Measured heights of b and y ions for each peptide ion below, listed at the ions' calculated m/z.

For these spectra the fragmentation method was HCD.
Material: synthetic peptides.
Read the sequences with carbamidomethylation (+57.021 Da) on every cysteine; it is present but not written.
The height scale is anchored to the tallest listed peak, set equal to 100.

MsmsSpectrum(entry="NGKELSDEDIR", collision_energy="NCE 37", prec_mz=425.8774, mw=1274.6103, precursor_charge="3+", Mz=[172.072, 175.119, 288.203, 300.167, 315.166, 403.230, 429.209, 532.273, 542.293, 647.299, 734.332, 744.352, 847.416, 976.458], ab=[1.2, 32.6, 100.0, 1.5, 2.7, 19.4, 5.8, 15.9, 1.8, 14.3, 8.2, 0.6, 3.8, 2.6], annotation=["b2", "y1", "y2", "b3", "b6 2+", "y3", "b4", "y4", "b5", "y5", "y6", "b7", "y7", "y8"])

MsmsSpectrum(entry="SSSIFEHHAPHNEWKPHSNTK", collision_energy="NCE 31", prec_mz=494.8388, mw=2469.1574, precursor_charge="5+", Mz=[147.113, 175.071, 248.160, 333.179, 342.177, 362.203, 449.235, 492.244, 499.264, 515.923, 561.610, 563.786, 586.294, 607.296, 620.807, 650.310, 651.298, 683.347, 689.337, 699.333, 737.028, 737.863, 773.381, 811.442, 841.911, 910.440], ab=[26.9, 41.5, 4.1, 5.9, 29.4, 3.2, 12.7, 21.1, 9.0, 8.0, 16.7, 7.6, 16.6, 37.8, 17.9, 25.6, 9.7, 45.5, 13.0, 100.0, 9.7, 23.8, 15.4, 4.9, 9.0, 4.9], annotation=["y1", "b2", "y2", "y8 3+", "y6 2+", "y3", "y4", "y12 3+", "y8 2+", "y13 3+", "y14 3+", "y9 2+", "y5", "y15 3+", "y10 2+", "y16 3+", "b6", "y6", "y11 2+", "y17 3+", "y18 3+", "y12 2+", "y13 2+", "y7", "y14 2+", "y15 2+"])

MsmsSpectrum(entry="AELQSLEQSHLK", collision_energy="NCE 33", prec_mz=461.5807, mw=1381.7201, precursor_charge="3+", Mz=[147.113, 201.087, 260.197, 306.677, 314.171, 371.198, 397.256, 427.740, 442.230, 471.256, 484.288, 529.262, 535.285, 591.828, 612.346, 741.389, 771.388, 854.473, 941.505, 1069.564], ab=[19.2, 90.3, 21.3, 1.4, 8.5, 7.1, 23.9, 6.4, 2.3, 12.0, 37.5, 5.9, 10.3, 6.3, 38.1, 68.8, 1.9, 28.6, 100.0, 4.7], annotation=["y1", "b2", "y2", "y5 2+", "b3", "y6 2+", "y3", "y7 2+", "b4", "y8 2+", "y4", "b5", "y9 2+", "y10 2+", "y5", "y6", "b7", "y7", "y8", "y9"])

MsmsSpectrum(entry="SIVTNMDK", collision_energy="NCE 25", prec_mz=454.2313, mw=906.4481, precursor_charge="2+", Mz=[147.113, 201.123, 262.140, 300.192, 354.173, 393.180, 401.239, 410.715, 507.223, 608.271, 707.339], ab=[1.9, 34.2, 2.1, 2.9, 5.0, 1.6, 0.4, 0.6, 5.2, 26.9, 100.0], annotation=["y1", "b2", "y2", "b3", "y6 2+", "y3", "b4", "y7 2+", "y4", "y5", "y6"])